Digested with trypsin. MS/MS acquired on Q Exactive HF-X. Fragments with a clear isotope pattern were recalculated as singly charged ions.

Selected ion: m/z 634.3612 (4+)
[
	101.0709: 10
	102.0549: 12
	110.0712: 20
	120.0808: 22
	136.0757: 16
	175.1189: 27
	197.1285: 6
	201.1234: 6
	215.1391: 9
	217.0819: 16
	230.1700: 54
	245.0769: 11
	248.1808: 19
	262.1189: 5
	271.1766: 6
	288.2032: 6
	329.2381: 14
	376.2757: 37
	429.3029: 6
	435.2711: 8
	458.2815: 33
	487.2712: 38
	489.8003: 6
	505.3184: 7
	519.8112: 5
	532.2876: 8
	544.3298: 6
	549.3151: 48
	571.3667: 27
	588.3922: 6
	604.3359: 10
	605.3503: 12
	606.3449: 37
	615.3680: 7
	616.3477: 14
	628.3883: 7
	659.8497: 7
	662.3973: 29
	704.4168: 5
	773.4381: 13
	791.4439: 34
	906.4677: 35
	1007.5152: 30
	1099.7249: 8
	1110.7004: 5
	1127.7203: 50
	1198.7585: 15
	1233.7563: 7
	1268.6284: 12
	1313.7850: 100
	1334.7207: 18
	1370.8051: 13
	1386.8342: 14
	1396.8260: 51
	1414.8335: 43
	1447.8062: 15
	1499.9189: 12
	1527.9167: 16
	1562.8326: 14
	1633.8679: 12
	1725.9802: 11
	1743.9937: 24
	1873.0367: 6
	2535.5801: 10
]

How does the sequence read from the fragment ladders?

The precursor at m/z 634.3612 with charge 4+ has a neutral mass of 2533.416 Da.

The y ladder begins at 19.018 (water plus a proton) and is read from the C-terminus:
y1 175.1189: +156.1011 = R
y2 288.2032: +113.0843 = L/I
y3 435.2711: +147.0679 = F
y4 549.3151: +114.0440 = N
y5 662.3973: +113.0822 = L/I
y6 791.4439: +129.0466 = E
y7 906.4677: +115.0238 = D
y8 1007.5152: +101.0475 = T
Spacing between the final y ion and MH+: 1526.91 = a gap, left open

b series, reading in from the N-terminus, initial value a proton (1.007):
b1 329.2381: +328.2308 = V with the terminal +229.16
b2 458.2815: +129.0434 = E
b3 571.3667: +113.0852 = L/I
b ion 1127.7203: +556.3536 = a gap, left open
b ion 1198.7585: +71.0382 = A
b ion 1313.7850: +115.0265 = D
b ion 1414.8335: +101.0485 = T
b ion 1527.9167: +113.0832 = L/I
b ion 1743.9937: +216.0770 = a gap that may be D + T, or E + S (this step gives no order)
b ion 1873.0367: +129.0430 = E

Combined: (tmt)-VEL[556.3536 Da]ADTLTDELNFLR. These steps give only the mass of each gap. Leu and Ile weigh the same, so both are written L.

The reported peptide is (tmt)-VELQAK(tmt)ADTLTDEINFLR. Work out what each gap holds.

556.3536 Da is QAK(tmt), whose residues add up to 556.354.
Peptide mass: 2533.416 Da (calculated).

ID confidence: 99%
Annotation:
mz,ion
175.1189,y1
288.2032,y2
435.2711,y3
549.3151,y4
662.3973,y5
791.4439,y6
906.4677,y7
1007.5152,y8
329.2381,b1
458.2815,b2
571.3667,b3
1127.7203,b6
1198.7585,b7
1313.7850,b8
1414.8335,b9
1527.9167,b10
1743.9937,b12
1873.0367,b13
271.1766,y2-NH3
532.2876,y4-NH3
773.4381,y6-H2O
1110.7004,b6-NH3
1396.8260,b9-H2O
1725.9802,b12-H2O
1099.7249,a6
1386.8342,a9
1499.9189,a10
197.1285,int. TL-H2O
215.1391,int. TL
217.0819,int. DT
245.0769,int. DE
262.1189,int. NF
429.3029,int. AK(tmt)
544.3298,int. K(tmt)AD
615.3680,int. AK(tmt)AD
101.0709,imm Q
102.0549,imm E
120.0808,imm F
230.1700,whole tag